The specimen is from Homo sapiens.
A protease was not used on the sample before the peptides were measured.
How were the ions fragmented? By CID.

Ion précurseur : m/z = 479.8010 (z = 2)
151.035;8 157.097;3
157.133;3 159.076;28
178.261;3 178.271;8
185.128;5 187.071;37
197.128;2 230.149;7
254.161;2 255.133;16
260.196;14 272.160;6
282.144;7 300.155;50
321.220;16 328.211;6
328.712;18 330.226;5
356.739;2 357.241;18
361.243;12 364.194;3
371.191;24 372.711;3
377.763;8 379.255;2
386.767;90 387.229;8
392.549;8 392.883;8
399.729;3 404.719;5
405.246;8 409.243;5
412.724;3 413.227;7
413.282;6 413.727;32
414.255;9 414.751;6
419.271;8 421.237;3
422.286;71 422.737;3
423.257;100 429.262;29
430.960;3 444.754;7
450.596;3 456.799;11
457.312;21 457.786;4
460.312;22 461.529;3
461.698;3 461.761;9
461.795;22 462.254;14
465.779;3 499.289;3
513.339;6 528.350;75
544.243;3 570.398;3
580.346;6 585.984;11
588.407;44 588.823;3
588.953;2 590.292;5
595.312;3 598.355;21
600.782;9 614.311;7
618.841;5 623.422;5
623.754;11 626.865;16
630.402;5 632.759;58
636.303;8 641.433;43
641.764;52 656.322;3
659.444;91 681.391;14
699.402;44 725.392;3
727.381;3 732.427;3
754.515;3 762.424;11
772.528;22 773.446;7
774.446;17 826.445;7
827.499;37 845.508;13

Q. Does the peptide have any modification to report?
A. No modification to report.

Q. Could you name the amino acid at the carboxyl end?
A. L/I (leucine or isoleucine).

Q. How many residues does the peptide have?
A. 9 residues.

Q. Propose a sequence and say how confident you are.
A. DALAKVTKI, 0.99

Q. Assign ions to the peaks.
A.
157.133 → int. AL-28
159.076 → a2
185.128 → int. AL
187.071 → b2
230.149 → int. TK
260.196 → y2
272.160 → a3
282.144 → b3-18
300.155 → b3
321.220 → y6-18^2
330.226 → y6^2
361.243 → y3
371.191 → b4
377.763 → y7-18^2
386.767 → y7^2
405.246 → b8-18^2
413.282 → y8-18^2
414.255 → b8^2
422.286 → y8^2
457.312 → int. KVTK
460.312 → y4
499.289 → b5
570.398 → y5-18
580.346 → b6-18
588.407 → y5
598.355 → b6
641.433 → y6-18
659.444 → y6
681.391 → b7-18
699.402 → b7
754.515 → y7-18
772.528 → y7
827.499 → b8